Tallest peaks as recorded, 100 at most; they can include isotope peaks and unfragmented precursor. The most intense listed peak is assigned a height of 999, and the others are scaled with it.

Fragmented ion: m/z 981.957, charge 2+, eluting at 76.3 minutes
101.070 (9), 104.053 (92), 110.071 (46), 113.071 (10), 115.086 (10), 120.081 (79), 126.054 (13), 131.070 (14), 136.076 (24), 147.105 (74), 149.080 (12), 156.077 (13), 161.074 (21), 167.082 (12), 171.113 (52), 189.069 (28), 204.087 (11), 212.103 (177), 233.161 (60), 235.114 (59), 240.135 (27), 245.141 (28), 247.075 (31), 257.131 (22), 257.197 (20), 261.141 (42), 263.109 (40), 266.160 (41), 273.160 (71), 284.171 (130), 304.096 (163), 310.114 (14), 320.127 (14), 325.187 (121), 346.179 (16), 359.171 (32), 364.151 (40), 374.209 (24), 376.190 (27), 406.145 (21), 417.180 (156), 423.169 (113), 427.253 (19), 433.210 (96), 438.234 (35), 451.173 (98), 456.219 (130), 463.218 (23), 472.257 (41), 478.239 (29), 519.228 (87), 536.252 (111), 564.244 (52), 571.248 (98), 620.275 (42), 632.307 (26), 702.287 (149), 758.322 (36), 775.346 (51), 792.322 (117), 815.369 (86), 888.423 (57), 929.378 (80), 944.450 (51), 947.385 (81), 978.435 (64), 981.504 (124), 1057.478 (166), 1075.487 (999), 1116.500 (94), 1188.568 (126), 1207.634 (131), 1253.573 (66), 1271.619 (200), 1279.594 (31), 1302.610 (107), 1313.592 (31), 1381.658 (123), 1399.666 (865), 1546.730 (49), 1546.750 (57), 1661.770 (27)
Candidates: {"IGMDFPNLPYLMDGDHK": 0.99}
Formula: C88H131N21O26S2
Intensity explained: 67%
Bond coverage: 13 of 16
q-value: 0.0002
Protein match: glutathione transferase (GSTM3, A0AAD8CIZ8)
Order not shown by the fragments: I1-G2, G14-D15, H16-K17
Peak annotations:
m/z 104.053: imm(M)
m/z 110.071: imm(H)
m/z 120.081: imm(F)
m/z 136.076: imm(Y)
m/z 161.074: internal GM-CO
m/z 171.113: b(2)+
m/z 189.069: internal GM
m/z 212.103: internal PN
m/z 247.075: internal MD
m/z 266.160: y(2)-H2O+
m/z 284.171: y(2)+
m/z 304.096: internal GMD
m/z 310.114: internal GDH
m/z 325.187: internal PNL
m/z 359.171: internal FPN
m/z 374.209: internal LPY
m/z 417.180: b(4)+
m/z 456.219: y(4)+
m/z 472.257: internal FPNL
m/z 536.252: a(5)+
m/z 564.244: b(5)+
m/z 571.248: y(5)+
m/z 620.275: internal PYLMD
m/z 702.287: y(6)+
m/z 758.322: b(7)-NH3+
m/z 775.346: b(7)+
m/z 815.369: y(7)+
m/z 888.423: b(8)+
m/z 978.435: y(8)+
m/z 1057.478: y(9)-H2O+
m/z 1075.487: y(9)+
m/z 1188.568: y(10)+
m/z 1302.610: y(11)+
m/z 1381.658: y(12)-H2O+
m/z 1399.666: y(12)+
m/z 1546.730: y(13)+
m/z 1661.770: y(14)+

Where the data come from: In terms of species, the sample is from Acipenser baerii. Proteolysis: trypsin. Which instrument? Orbitrap Exploris 480.